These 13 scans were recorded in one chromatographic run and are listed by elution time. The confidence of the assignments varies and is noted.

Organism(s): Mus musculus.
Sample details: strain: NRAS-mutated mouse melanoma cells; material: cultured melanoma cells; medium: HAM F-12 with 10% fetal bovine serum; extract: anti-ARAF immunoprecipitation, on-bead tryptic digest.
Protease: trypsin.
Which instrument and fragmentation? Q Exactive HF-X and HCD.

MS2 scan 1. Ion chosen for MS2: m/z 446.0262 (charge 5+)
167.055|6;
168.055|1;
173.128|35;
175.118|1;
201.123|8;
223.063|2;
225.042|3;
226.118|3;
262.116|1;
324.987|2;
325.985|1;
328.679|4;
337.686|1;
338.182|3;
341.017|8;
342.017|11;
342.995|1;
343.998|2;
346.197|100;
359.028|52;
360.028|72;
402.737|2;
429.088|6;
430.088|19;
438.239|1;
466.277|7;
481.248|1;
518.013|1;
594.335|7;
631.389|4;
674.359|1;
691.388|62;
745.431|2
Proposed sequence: GTFSHRHHVLHDQEVDRR
Match probability: 60%
Explained peaks:
167.055|6 = unassigned;
168.055|1 = unassigned;
173.128|35 = unassigned;
175.118|1 = y1;
201.123|8 = unassigned;
223.063|2 = unassigned;
225.042|3 = unassigned;
226.118|3 = unassigned;
262.116|1 = unassigned;
324.987|2 = unassigned;
325.985|1 = unassigned;
328.679|4 = y5-18^2;
337.686|1 = y5^2;
338.182|3 = unassigned;
341.017|8 = unassigned;
342.017|11 = unassigned;
342.995|1 = unassigned;
343.998|2 = unassigned;
346.197|100 = unassigned;
359.028|52 = unassigned;
360.028|72 = unassigned;
402.737|2 = unassigned;
429.088|6 = unassigned;
430.088|19 = unassigned;
438.239|1 = unassigned;
466.277|7 = unassigned;
481.248|1 = unassigned;
518.013|1 = unassigned;
594.335|7 = unassigned;
631.389|4 = unassigned;
674.359|1 = y5;
691.388|62 = unassigned;
745.431|2 = unassigned

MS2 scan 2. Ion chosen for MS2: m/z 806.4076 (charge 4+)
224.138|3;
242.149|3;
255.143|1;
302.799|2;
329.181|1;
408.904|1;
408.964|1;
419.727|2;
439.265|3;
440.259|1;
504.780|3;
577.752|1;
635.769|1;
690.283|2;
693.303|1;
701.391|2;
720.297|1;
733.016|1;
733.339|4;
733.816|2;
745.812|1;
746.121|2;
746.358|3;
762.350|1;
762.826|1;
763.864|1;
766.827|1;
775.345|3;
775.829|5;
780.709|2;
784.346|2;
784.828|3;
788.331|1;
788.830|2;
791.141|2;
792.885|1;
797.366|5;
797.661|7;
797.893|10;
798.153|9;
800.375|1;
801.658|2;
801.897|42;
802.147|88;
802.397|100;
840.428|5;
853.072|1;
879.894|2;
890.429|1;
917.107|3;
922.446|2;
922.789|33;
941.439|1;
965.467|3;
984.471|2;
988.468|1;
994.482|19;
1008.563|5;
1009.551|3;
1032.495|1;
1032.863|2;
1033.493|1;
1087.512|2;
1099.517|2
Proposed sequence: QLSKPLSERTNSSDSERSPDLGHSTQIPR
Match probability: 90%
Explained peaks:
224.138|3 = b2-18;
242.149|3 = b2;
255.143|1 = y2-17;
302.799|2 = unassigned;
329.181|1 = b3;
408.904|1 = unassigned;
408.964|1 = unassigned;
419.727|2 = y7^2;
439.265|3 = b4-18;
440.259|1 = unassigned;
504.780|3 = y9^2;
577.752|1 = unassigned;
635.769|1 = unassigned;
690.283|2 = unassigned;
693.303|1 = unassigned;
701.391|2 = y6;
720.297|1 = unassigned;
733.016|1 = unassigned;
733.339|4 = unassigned;
733.816|2 = unassigned;
745.812|1 = unassigned;
746.121|2 = y27^4;
746.358|3 = unassigned;
762.350|1 = unassigned;
762.826|1 = unassigned;
763.864|1 = b14-17^2;
766.827|1 = unassigned;
775.345|3 = unassigned;
775.829|5 = unassigned;
780.709|2 = y21^3;
784.346|2 = unassigned;
784.828|3 = unassigned;
788.331|1 = unassigned;
788.830|2 = unassigned;
791.141|2 = unassigned;
792.885|1 = unassigned;
797.366|5 = unassigned;
797.661|7 = unassigned;
797.893|10 = unassigned;
798.153|9 = unassigned;
800.375|1 = unassigned;
801.658|2 = unassigned;
801.897|42 = precursor-18^4;
802.147|88 = precursor-17^4;
802.397|100 = precursor-17^4 iso1;
840.428|5 = y15^2;
853.072|1 = unassigned;
879.894|2 = unassigned;
890.429|1 = y24^3;
917.107|3 = unassigned;
922.446|2 = unassigned;
922.789|33 = y25^3;
941.439|1 = y17^2;
965.467|3 = y26^3;
984.471|2 = b27^3;
988.468|1 = unassigned;
994.482|19 = y27^3;
1008.563|5 = y9;
1009.551|3 = unassigned;
1032.495|1 = unassigned;
1032.863|2 = unassigned;
1033.493|1 = y19-17^2;
1087.512|2 = unassigned;
1099.517|2 = b20-17^2

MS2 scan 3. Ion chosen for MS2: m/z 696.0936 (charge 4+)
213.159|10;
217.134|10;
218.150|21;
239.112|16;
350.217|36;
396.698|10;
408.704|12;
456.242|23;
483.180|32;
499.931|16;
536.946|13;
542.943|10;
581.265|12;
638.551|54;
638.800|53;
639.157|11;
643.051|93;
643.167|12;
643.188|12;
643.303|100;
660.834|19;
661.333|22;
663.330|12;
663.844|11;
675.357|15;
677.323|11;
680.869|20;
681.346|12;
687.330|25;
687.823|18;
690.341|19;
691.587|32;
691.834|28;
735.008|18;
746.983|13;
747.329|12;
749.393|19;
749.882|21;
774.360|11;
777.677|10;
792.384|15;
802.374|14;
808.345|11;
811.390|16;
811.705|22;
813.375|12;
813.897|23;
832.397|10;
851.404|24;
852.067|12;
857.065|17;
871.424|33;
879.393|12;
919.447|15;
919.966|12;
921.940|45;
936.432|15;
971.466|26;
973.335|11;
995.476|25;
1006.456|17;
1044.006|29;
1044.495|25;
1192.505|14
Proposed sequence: LVHTEDPFTDEHKERQEVEMLAK
Match probability: 90%
Explained peaks:
213.159|10 = b2;
217.134|10 = b4-18^2;
218.150|21 = y2;
239.112|16 = unassigned;
350.217|36 = b3;
396.698|10 = b7^2;
408.704|12 = unassigned;
456.242|23 = unassigned;
483.180|32 = int(HTED);
499.931|16 = y12^3;
536.946|13 = unassigned;
542.943|10 = y13^3;
581.265|12 = unassigned;
638.551|54 = unassigned;
638.800|53 = unassigned;
639.157|11 = unassigned;
643.051|93 = y21^4;
643.167|12 = unassigned;
643.188|12 = unassigned;
643.303|100 = y21^4 iso1;
660.834|19 = unassigned;
661.333|22 = unassigned;
663.330|12 = unassigned;
663.844|11 = unassigned;
675.357|15 = unassigned;
677.323|11 = b6-18;
680.869|20 = y11^2;
681.346|12 = unassigned;
687.330|25 = unassigned;
687.823|18 = unassigned;
690.341|19 = unassigned;
691.587|32 = precursor-18^4;
691.834|28 = precursor-17^4;
735.008|18 = unassigned;
746.983|13 = unassigned;
747.329|12 = unassigned;
749.393|19 = y12^2;
749.882|21 = unassigned;
774.360|11 = unassigned;
777.677|10 = unassigned;
792.384|15 = b7;
802.374|14 = unassigned;
808.345|11 = unassigned;
811.390|16 = y20^3;
811.705|22 = unassigned;
813.375|12 = unassigned;
813.897|23 = unassigned;
832.397|10 = unassigned;
851.404|24 = unassigned;
852.067|12 = unassigned;
857.065|17 = y21^3;
871.424|33 = y14^2;
879.393|12 = unassigned;
919.447|15 = unassigned;
919.966|12 = unassigned;
921.940|45 = y15^2;
936.432|15 = unassigned;
971.466|26 = unassigned;
973.335|11 = unassigned;
995.476|25 = y16^2;
1006.456|17 = unassigned;
1044.006|29 = y17^2;
1044.495|25 = unassigned;
1192.505|14 = unassigned

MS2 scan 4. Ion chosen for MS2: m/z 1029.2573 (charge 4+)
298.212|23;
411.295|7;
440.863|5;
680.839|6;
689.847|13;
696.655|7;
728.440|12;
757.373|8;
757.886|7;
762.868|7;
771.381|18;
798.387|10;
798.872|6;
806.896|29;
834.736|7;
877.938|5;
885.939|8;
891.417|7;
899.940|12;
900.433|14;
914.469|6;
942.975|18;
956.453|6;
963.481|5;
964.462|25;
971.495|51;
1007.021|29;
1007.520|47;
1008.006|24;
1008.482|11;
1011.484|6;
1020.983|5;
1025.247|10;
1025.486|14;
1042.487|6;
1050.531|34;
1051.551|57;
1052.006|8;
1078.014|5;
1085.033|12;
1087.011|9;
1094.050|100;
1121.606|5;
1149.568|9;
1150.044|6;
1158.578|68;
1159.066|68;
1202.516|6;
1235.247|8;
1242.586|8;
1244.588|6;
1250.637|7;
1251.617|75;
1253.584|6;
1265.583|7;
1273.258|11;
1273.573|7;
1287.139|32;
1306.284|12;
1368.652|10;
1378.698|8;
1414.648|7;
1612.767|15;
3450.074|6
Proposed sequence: unidentified

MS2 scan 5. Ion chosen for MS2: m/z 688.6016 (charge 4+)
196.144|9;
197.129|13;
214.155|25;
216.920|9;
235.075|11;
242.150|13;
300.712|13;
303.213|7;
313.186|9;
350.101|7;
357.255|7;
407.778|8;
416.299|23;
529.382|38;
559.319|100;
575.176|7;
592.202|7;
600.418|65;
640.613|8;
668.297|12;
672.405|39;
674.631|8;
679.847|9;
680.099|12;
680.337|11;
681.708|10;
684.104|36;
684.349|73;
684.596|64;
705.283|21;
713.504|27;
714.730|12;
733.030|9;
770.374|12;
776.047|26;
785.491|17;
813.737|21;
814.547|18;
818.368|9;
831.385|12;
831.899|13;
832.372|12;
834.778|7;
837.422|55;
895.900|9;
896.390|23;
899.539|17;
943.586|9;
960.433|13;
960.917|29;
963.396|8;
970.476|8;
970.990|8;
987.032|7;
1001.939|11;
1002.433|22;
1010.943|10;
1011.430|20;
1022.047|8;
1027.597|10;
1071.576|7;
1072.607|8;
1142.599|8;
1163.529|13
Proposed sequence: QLALEEQHEREGSGDEETLALLKR
Match probability: 99%
Explained peaks:
196.144|9 = unassigned;
197.129|13 = unassigned;
214.155|25 = a2;
216.920|9 = unassigned;
235.075|11 = unassigned;
242.150|13 = b2;
300.712|13 = y5^2;
303.213|7 = y2;
313.186|9 = b3;
350.101|7 = unassigned;
357.255|7 = y6^2;
407.778|8 = y7^2;
416.299|23 = y3;
529.382|38 = y4;
559.319|100 = unassigned;
575.176|7 = unassigned;
592.202|7 = unassigned;
600.418|65 = y5;
640.613|8 = unassigned;
668.297|12 = unassigned;
672.405|39 = unassigned;
674.631|8 = unassigned;
679.847|9 = unassigned;
680.099|12 = unassigned;
680.337|11 = unassigned;
681.708|10 = unassigned;
684.104|36 = precursor-18^4;
684.349|73 = b6;
684.596|64 = unassigned;
705.283|21 = unassigned;
713.504|27 = y6;
714.730|12 = unassigned;
733.030|9 = y19^3;
770.374|12 = unassigned;
776.047|26 = y20^3;
785.491|17 = unassigned;
813.737|21 = y21^3;
814.547|18 = y7;
818.368|9 = unassigned;
831.385|12 = b15-18^2;
831.899|13 = unassigned;
832.372|12 = unassigned;
834.778|7 = unassigned;
837.422|55 = y22^3;
895.900|9 = b16-18^2;
896.390|23 = b16-17^2;
899.539|17 = unassigned;
943.586|9 = y8;
960.433|13 = b17-18^2;
960.917|29 = b17-17^2;
963.396|8 = unassigned;
970.476|8 = unassigned;
970.990|8 = unassigned;
987.032|7 = unassigned;
1001.939|11 = unassigned;
1002.433|22 = unassigned;
1010.943|10 = b18-18^2;
1011.430|20 = b18-17^2;
1022.047|8 = unassigned;
1027.597|10 = unassigned;
1071.576|7 = unassigned;
1072.607|8 = unassigned;
1142.599|8 = unassigned;
1163.529|13 = unassigned
Likely also present: M(ox)SDQNIIPSVTR, 2+, precursor 688.84. Ions: b2 235.075, b3 350.101, y5 559.319, b5 592.202, y6 672.405, b6 705.283, y7 785.491, b7 818.368

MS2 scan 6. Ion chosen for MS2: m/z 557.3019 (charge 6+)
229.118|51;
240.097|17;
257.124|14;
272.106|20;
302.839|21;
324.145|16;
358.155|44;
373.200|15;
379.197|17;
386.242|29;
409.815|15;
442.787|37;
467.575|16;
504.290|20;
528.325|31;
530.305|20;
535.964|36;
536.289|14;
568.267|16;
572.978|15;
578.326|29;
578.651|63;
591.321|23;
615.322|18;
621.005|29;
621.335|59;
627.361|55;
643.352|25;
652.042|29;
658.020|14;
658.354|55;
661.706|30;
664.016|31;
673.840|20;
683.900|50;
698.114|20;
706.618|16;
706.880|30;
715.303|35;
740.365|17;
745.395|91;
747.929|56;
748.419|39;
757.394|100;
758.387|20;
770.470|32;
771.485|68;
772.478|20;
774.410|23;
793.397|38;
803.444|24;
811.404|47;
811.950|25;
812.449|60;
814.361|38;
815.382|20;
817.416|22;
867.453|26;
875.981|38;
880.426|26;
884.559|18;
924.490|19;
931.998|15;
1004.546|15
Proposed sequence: LIGTMPGIHVSPEQQQQQLHSLREQVRTK
Match probability: 60%
Explained peaks:
229.118|51 = unassigned;
240.097|17 = unassigned;
257.124|14 = unassigned;
272.106|20 = unassigned;
302.839|21 = unassigned;
324.145|16 = unassigned;
358.155|44 = unassigned;
373.200|15 = unassigned;
379.197|17 = unassigned;
386.242|29 = unassigned;
409.815|15 = unassigned;
442.787|37 = unassigned;
467.575|16 = unassigned;
504.290|20 = unassigned;
528.325|31 = unassigned;
530.305|20 = unassigned;
535.964|36 = unassigned;
536.289|14 = unassigned;
568.267|16 = unassigned;
572.978|15 = unassigned;
578.326|29 = unassigned;
578.651|63 = unassigned;
591.321|23 = unassigned;
615.322|18 = unassigned;
621.005|29 = unassigned;
621.335|59 = unassigned;
627.361|55 = y10^2;
643.352|25 = unassigned;
652.042|29 = unassigned;
658.020|14 = unassigned;
658.354|55 = unassigned;
661.706|30 = unassigned;
664.016|31 = unassigned;
673.840|20 = unassigned;
683.900|50 = y11^2;
698.114|20 = unassigned;
706.618|16 = unassigned;
706.880|30 = unassigned;
715.303|35 = unassigned;
740.365|17 = unassigned;
745.395|91 = unassigned;
747.929|56 = y12^2;
748.419|39 = unassigned;
757.394|100 = unassigned;
758.387|20 = unassigned;
770.470|32 = unassigned;
771.485|68 = unassigned;
772.478|20 = unassigned;
774.410|23 = unassigned;
793.397|38 = unassigned;
803.444|24 = y13-17^2;
811.404|47 = unassigned;
811.950|25 = y13^2;
812.449|60 = unassigned;
814.361|38 = unassigned;
815.382|20 = unassigned;
817.416|22 = unassigned;
867.453|26 = unassigned;
875.981|38 = y14^2;
880.426|26 = unassigned;
884.559|18 = unassigned;
924.490|19 = unassigned;
931.998|15 = unassigned;
1004.546|15 = unassigned

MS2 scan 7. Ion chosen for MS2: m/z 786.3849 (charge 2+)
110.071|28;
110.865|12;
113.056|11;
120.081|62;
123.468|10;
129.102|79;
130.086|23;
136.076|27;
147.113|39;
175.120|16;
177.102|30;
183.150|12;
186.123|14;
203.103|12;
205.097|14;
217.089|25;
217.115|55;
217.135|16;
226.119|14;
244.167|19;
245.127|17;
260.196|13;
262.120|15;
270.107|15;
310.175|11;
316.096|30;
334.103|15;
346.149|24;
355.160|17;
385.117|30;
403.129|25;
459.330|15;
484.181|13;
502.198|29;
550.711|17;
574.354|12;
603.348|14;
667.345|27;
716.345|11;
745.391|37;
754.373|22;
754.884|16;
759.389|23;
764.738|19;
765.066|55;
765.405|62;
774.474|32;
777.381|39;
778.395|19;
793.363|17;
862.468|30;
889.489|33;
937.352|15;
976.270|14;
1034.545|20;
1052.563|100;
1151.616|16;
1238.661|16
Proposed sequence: EGM(ox)SVYDSLDKALK
Match probability: 99%
Explained peaks:
110.071|28 = unassigned;
110.865|12 = unassigned;
113.056|11 = unassigned;
120.081|62 = unassigned;
123.468|10 = unassigned;
129.102|79 = y1-18;
130.086|23 = y1-17;
136.076|27 = Imm-Y;
147.113|39 = y1;
175.120|16 = unassigned;
177.102|30 = unassigned;
183.150|12 = unassigned;
186.123|14 = unassigned;
203.103|12 = unassigned;
205.097|14 = unassigned;
217.089|25 = unassigned;
217.115|55 = unassigned;
217.135|16 = unassigned;
226.119|14 = unassigned;
244.167|19 = unassigned;
245.127|17 = unassigned;
260.196|13 = y2;
262.120|15 = unassigned;
270.107|15 = b3-64;
310.175|11 = unassigned;
316.096|30 = b3-18;
334.103|15 = b3;
346.149|24 = unassigned;
355.160|17 = unassigned;
385.117|30 = unassigned;
403.129|25 = b4-18;
459.330|15 = y4;
484.181|13 = unassigned;
502.198|29 = b5-18;
550.711|17 = unassigned;
574.354|12 = y5;
603.348|14 = unassigned;
667.345|27 = unassigned;
716.345|11 = unassigned;
745.391|37 = unassigned;
754.373|22 = unassigned;
754.884|16 = unassigned;
759.389|23 = unassigned;
764.738|19 = unassigned;
765.066|55 = unassigned;
765.405|62 = unassigned;
774.474|32 = y7;
777.381|39 = precursor-18^2;
778.395|19 = unassigned;
793.363|17 = unassigned;
862.468|30 = unassigned;
889.489|33 = y8;
937.352|15 = unassigned;
976.270|14 = unassigned;
1034.545|20 = y9-18;
1052.563|100 = y9;
1151.616|16 = y10;
1238.661|16 = y11

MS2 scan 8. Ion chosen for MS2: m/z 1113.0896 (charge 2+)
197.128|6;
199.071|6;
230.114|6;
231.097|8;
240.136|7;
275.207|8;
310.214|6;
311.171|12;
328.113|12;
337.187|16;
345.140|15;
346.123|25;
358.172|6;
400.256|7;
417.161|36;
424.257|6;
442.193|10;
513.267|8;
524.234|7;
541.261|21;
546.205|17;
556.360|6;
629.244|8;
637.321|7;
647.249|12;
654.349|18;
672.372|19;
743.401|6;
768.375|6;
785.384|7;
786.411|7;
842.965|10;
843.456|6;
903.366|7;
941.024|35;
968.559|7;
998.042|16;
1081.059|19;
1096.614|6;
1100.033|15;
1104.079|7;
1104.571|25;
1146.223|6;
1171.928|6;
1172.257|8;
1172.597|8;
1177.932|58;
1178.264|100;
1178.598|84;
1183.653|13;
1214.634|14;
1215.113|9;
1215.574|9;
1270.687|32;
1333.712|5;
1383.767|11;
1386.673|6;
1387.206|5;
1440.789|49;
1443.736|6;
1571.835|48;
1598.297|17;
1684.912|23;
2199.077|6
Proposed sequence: TENPVIMGLSSQNGQLRGPVK
Match probability: 99%
Explained peaks:
197.128|6 = unassigned;
199.071|6 = unassigned;
230.114|6 = unassigned;
231.097|8 = b2;
240.136|7 = unassigned;
275.207|8 = unassigned;
310.214|6 = int(PVI);
311.171|12 = int(NPV);
328.113|12 = b3-17;
337.187|16 = unassigned;
345.140|15 = b3;
346.123|25 = unassigned;
358.172|6 = unassigned;
400.256|7 = y4;
417.161|36 = unassigned;
424.257|6 = int(NPVI);
442.193|10 = b4;
513.267|8 = a5;
524.234|7 = b5-17;
541.261|21 = b5;
546.205|17 = unassigned;
556.360|6 = y5;
629.244|8 = unassigned;
637.321|7 = b6-17;
647.249|12 = unassigned;
654.349|18 = b6;
672.372|19 = unassigned;
743.401|6 = unassigned;
768.375|6 = unassigned;
785.384|7 = b7;
786.411|7 = y15^2;
842.965|10 = y16^2;
843.456|6 = unassigned;
903.366|7 = unassigned;
941.024|35 = y18^2;
968.559|7 = y9;
998.042|16 = y19^2;
1081.059|19 = unassigned;
1096.614|6 = y10;
1100.033|15 = unassigned;
1104.079|7 = precursor-18^2;
1104.571|25 = precursor-17^2;
1146.223|6 = unassigned;
1171.928|6 = unassigned;
1172.257|8 = unassigned;
1172.597|8 = unassigned;
1177.932|58 = unassigned;
1178.264|100 = unassigned;
1178.598|84 = unassigned;
1183.653|13 = y11;
1214.634|14 = unassigned;
1215.113|9 = unassigned;
1215.574|9 = unassigned;
1270.687|32 = y12;
1333.712|5 = unassigned;
1383.767|11 = y13;
1386.673|6 = unassigned;
1387.206|5 = unassigned;
1440.789|49 = y14;
1443.736|6 = unassigned;
1571.835|48 = y15;
1598.297|17 = unassigned;
1684.912|23 = y16;
2199.077|6 = unassigned

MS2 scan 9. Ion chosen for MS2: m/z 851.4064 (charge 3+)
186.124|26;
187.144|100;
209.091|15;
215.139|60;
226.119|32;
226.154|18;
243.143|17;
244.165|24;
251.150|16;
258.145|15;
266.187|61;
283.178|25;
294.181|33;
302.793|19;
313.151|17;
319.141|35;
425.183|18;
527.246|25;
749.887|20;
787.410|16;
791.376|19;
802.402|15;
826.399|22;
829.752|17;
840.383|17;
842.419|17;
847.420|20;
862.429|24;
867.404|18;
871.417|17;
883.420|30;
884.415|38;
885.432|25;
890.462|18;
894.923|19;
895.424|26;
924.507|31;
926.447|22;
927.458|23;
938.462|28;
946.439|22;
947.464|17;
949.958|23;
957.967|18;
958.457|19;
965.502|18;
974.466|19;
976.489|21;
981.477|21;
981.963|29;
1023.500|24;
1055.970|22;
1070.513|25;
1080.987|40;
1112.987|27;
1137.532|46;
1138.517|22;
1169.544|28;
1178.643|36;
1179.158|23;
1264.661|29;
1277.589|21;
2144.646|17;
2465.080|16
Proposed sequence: TIIDM(ox)SSANGVDYVIMGM(ox)PHRGR
Match probability: 65%
Alternatives: TIIDM(ox)SSANGVDYVIM(ox)GMPHRGR (25%)
Explained peaks (top candidate):
186.124|26 = unassigned;
187.144|100 = a2;
209.091|15 = unassigned;
215.139|60 = b2;
226.119|32 = unassigned;
226.154|18 = unassigned;
243.143|17 = unassigned;
244.165|24 = unassigned;
251.150|16 = unassigned;
258.145|15 = unassigned;
266.187|61 = unassigned;
283.178|25 = unassigned;
294.181|33 = unassigned;
302.793|19 = unassigned;
313.151|17 = unassigned;
319.141|35 = unassigned;
425.183|18 = unassigned;
527.246|25 = unassigned;
749.887|20 = unassigned;
787.410|16 = unassigned;
791.376|19 = unassigned;
802.402|15 = y14^2;
826.399|22 = y7;
829.752|17 = unassigned;
840.383|17 = unassigned;
842.419|17 = unassigned;
847.420|20 = unassigned;
862.429|24 = unassigned;
867.404|18 = unassigned;
871.417|17 = unassigned;
883.420|30 = unassigned;
884.415|38 = unassigned;
885.432|25 = b9-64;
890.462|18 = unassigned;
894.923|19 = y16^2;
895.424|26 = y16^2 iso1;
924.507|31 = unassigned;
926.447|22 = unassigned;
927.458|23 = unassigned;
938.462|28 = y17^2;
946.439|22 = unassigned;
947.464|17 = unassigned;
949.958|23 = y18-64^2;
957.967|18 = unassigned;
958.457|19 = unassigned;
965.502|18 = unassigned;
974.466|19 = unassigned;
976.489|21 = unassigned;
981.477|21 = unassigned;
981.963|29 = y18^2;
1023.500|24 = unassigned;
1055.970|22 = unassigned;
1070.513|25 = y9;
1080.987|40 = unassigned;
1112.987|27 = y20^2;
1137.532|46 = y21-64^2;
1138.517|22 = unassigned;
1169.544|28 = y21^2;
1178.643|36 = unassigned;
1179.158|23 = unassigned;
1264.661|29 = unassigned;
1277.589|21 = unassigned;
2144.646|17 = unassigned;
2465.080|16 = unassigned

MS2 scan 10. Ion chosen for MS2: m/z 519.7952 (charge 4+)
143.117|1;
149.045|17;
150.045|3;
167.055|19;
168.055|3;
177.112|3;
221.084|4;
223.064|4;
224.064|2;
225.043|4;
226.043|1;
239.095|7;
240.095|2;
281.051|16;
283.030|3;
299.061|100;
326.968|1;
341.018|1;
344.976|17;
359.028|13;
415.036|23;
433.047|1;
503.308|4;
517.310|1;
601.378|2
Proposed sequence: KGLAFNM(ox)IEVDKLPLLMK
Match probability: 55%
Explained peaks:
143.117|1 = unassigned;
149.045|17 = unassigned;
150.045|3 = unassigned;
167.055|19 = unassigned;
168.055|3 = unassigned;
177.112|3 = b4-17^2;
221.084|4 = unassigned;
223.064|4 = unassigned;
224.064|2 = unassigned;
225.043|4 = unassigned;
226.043|1 = unassigned;
239.095|7 = unassigned;
240.095|2 = unassigned;
281.051|16 = unassigned;
283.030|3 = unassigned;
299.061|100 = unassigned;
326.968|1 = unassigned;
341.018|1 = unassigned;
344.976|17 = unassigned;
359.028|13 = unassigned;
415.036|23 = unassigned;
433.047|1 = unassigned;
503.308|4 = unassigned;
517.310|1 = b5;
601.378|2 = y5

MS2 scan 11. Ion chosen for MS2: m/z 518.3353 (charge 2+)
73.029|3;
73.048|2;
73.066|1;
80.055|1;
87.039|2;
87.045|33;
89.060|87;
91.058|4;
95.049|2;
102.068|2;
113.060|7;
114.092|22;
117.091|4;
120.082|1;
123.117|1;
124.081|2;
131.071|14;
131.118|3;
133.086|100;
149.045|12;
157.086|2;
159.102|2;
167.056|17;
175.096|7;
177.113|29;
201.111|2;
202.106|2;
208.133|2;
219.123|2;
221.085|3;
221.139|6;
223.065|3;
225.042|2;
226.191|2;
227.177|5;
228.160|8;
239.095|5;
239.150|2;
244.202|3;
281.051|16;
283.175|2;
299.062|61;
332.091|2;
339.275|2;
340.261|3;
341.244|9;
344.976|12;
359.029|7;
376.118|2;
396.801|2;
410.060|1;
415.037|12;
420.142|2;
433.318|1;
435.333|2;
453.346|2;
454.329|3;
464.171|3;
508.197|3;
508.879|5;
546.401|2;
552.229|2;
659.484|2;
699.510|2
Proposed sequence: no confident match

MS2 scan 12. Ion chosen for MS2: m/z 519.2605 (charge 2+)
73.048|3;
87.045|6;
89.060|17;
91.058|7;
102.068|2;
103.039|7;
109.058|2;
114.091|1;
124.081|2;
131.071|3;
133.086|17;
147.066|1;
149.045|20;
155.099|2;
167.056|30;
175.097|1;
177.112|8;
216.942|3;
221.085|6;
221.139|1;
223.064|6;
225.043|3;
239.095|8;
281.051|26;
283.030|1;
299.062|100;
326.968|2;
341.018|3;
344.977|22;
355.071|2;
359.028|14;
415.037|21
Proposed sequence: none found

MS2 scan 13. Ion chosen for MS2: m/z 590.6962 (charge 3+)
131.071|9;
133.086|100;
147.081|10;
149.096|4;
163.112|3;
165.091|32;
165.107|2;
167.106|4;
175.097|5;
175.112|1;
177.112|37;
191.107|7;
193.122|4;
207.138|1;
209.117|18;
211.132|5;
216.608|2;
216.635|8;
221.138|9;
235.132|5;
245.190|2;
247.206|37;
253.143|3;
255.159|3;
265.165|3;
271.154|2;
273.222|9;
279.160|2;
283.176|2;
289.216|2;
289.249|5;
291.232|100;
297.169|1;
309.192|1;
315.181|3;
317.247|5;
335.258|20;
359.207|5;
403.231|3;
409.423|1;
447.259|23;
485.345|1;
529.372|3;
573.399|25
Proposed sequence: unknown